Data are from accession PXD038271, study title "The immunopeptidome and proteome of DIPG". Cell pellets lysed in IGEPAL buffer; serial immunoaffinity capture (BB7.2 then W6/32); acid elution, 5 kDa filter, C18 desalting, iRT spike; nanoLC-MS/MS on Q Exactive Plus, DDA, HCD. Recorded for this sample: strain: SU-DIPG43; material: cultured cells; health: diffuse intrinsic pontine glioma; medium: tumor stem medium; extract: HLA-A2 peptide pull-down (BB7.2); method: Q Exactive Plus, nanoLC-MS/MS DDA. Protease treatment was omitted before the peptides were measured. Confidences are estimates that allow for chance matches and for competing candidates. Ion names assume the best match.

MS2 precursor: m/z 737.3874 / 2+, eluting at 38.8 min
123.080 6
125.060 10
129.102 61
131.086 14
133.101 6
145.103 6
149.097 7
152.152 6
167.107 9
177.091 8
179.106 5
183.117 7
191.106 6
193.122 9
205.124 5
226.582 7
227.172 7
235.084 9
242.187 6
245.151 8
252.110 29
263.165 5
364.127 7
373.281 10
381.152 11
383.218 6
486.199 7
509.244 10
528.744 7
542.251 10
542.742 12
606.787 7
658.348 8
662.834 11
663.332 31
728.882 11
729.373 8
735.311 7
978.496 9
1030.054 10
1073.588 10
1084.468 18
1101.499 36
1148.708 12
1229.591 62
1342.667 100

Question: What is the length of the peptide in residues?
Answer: Its length is 12 residues.

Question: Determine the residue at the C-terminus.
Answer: Leucine or isoleucine (L/I)

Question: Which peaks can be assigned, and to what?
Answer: 373.28 is y3 | 252.11 is b2 | 381.15 is b3 | 509.24 is b4 | 1101.50 is b9 | 1229.59 is b10 | 1342.67 is b11 | 235.08 is b2-NH3 | 364.13 is b3-NH3 | 486.20 is b8-NH3^2 | 1084.47 is b9-NH3 | 542.25 is b9-H2O^2 | 542.74 is b9-NH3^2 | 606.79 is b10-NH3^2 | 662.83 is b11-H2O^2 | 663.33 is b11-NH3^2 | 728.88 is parent-NH3^2 | 242.19 is int(LK)

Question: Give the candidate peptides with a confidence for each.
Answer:
#1 NHEKYDNSLKII - 99%

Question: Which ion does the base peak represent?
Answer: You are looking at b11 at m/z 1342.667, which corresponds to the first 11 residues (NHEKYDNSLKI), charge 1+.

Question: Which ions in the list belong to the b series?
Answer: b2, b3, b4, b9, b10 and b11.

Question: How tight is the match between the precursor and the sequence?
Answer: The calculated m/z equals 737.3884; accordingly, the error equals -1.4 ppm.